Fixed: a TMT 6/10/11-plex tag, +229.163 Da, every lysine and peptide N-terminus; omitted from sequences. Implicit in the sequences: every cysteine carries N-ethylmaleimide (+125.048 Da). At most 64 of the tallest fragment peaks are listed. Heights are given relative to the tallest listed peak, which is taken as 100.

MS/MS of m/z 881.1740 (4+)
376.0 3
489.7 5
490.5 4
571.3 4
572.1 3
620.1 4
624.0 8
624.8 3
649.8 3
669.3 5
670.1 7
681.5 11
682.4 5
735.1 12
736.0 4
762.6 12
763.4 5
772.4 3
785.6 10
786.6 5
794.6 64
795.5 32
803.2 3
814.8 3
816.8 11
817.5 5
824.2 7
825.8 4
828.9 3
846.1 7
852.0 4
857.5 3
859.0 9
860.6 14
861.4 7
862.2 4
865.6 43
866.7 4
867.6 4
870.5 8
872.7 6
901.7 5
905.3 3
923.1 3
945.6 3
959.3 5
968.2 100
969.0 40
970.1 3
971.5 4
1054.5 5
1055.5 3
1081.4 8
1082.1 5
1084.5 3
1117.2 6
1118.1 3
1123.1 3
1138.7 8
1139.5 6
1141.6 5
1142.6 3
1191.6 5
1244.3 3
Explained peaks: 905.3 = y6, 681.5 = y10 2+, 852.0 = y13 2+, 1141.6 = b5, 735.1 = b8 2+, 816.8 = b9 2+, 968.2 = b12 2+, 1081.4 = b14 2+, 1138.7 = b15 2+, 785.6 = y12-H2O 2+ or y12-NH3 2+, 794.6 = y12 2+ or y19 3+
Call: YKVEYPVMYSTDPEN[+0.9840]GHM[+15.9949]FNCIQR
ID confidence: probable, 90%
Close rivals: none in contention
Modified residues: deamidation on N15 and oxidation on M18 | Formula: C151[13C]8H235N35[15N]2O47S3 | Theoretical neutral mass: 3520.6507 Da | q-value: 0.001 | Protein: Glutathione S-transferase 3, mitochondrial (Mgst3, Q9CPU4) | Residues whose order the peaks leave open: Y1-Y5, P6-M8, S10-T11, P13-E14, G16-M18, F19-R24

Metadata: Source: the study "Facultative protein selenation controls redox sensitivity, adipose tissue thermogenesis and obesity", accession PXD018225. Sample species: Mus musculus. Digested with trypsin. The measurements used LTQ Orbitrap Velos as the mass spectrometer and CID for fragmentation. The fragment scans are low resolution (about ±0.5 m/z).